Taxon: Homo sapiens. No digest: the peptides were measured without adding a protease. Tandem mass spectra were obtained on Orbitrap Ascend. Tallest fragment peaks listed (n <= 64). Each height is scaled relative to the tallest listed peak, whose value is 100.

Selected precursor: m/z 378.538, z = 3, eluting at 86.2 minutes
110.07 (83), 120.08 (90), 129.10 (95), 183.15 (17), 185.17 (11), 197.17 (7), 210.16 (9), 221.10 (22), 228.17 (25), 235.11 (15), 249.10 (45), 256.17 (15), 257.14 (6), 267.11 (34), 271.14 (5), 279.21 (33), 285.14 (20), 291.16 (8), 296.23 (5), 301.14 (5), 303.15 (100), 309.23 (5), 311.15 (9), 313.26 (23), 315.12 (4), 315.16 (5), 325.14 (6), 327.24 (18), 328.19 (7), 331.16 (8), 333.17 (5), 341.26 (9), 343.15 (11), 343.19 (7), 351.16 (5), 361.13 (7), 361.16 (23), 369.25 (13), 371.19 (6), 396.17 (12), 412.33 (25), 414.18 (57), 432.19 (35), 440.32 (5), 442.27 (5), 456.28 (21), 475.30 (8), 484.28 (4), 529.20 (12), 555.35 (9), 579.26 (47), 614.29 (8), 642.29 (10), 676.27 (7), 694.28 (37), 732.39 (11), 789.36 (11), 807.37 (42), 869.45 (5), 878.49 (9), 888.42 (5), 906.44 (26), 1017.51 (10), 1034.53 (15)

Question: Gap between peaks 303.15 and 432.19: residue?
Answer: They sit 129.04 apart, and that matches glutamate (E) (residue mass 129.04).

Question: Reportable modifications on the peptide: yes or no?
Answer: No reportable modification.

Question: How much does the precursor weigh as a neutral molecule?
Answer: From (m/z − 1.00728) × 3 we get 1132.592 Da.

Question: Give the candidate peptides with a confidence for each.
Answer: {"VKVLDFEHF": 0.99}

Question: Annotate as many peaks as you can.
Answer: 110.07 is imm. H | 120.08 is imm. F | 210.16 is b2-H2O | 228.17 is b2 | 249.10 is internal-EH-H2O | 267.11 is internal-EH | 285.14 is y2-H2O | 303.15 is y2 | 309.23 is b3-H2O | 327.24 is b3 | 328.19 is internal-VLD | 341.26 is internal-KVL | 412.33 is a4 | 414.18 is y3-H2O | 432.19 is y3 | 440.32 is b4 | 456.28 is internal-KVLD | 529.20 is internal-DFEH | 555.35 is b5 | 579.26 is y4 | 676.27 is y5-H2O | 694.28 is y5 | 789.36 is y6-H2O | 807.37 is y6 | 888.42 is y7-H2O | 906.44 is y7 | 1017.51 is y8-NH3 | 1034.53 is y8